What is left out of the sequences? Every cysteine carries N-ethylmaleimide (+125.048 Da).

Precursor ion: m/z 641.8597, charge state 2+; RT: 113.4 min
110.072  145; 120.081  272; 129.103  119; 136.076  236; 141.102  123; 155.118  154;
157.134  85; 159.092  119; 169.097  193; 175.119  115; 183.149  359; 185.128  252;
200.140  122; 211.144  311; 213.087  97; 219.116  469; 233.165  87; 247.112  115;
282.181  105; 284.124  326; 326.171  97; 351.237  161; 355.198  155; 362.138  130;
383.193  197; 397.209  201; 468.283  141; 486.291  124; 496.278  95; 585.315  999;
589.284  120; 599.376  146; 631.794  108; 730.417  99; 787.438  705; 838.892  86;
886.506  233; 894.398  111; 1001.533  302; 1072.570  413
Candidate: LPADVGMLTSLR[Label:13C(6)15N(4)]
Match confidence: firm
Molecular formula: C49[13C]6H97N11[15N]4O17S; Theoretical neutral mass: 1281.6990 Da; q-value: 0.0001; From protein: poly(A)-specific ribonuclease (twin, Q8IMX1); Protein positions: 89-100; Organism: Drosophila melanogaster; Measured neutral mass: 1281.705 Da; Order taken from the database: T9-L11
Ion assignments: 185.128: y1, 486.291: y4, 599.376: y5, 730.417: y6, 787.438: y7, 886.506: y8, 1001.533: y9, 1072.570: y10, 585.315: y11^2+, 211.144: b2, 282.181: b3, 397.209: b4, 496.278: b5, 468.283: y4-18, 183.149: a2, 141.102: PA-28 internal, 169.097: PA internal, 284.124: PAD internal, 383.193: PADV internal

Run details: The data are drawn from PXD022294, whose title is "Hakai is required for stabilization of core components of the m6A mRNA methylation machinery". Organism of origin: Drosophila melanogaster. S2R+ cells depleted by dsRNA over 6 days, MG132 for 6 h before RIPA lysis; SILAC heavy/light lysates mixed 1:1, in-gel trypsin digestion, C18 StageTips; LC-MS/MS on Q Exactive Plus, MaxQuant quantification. Conditions of this sample: strain: S2R+; material: cells; silac mix: Hakai knockdown (heavy) vs lacZ control knockdown (light), forward. Proteins were proteolysed with trypsin. Setup: Q Exactive Plus, HCD.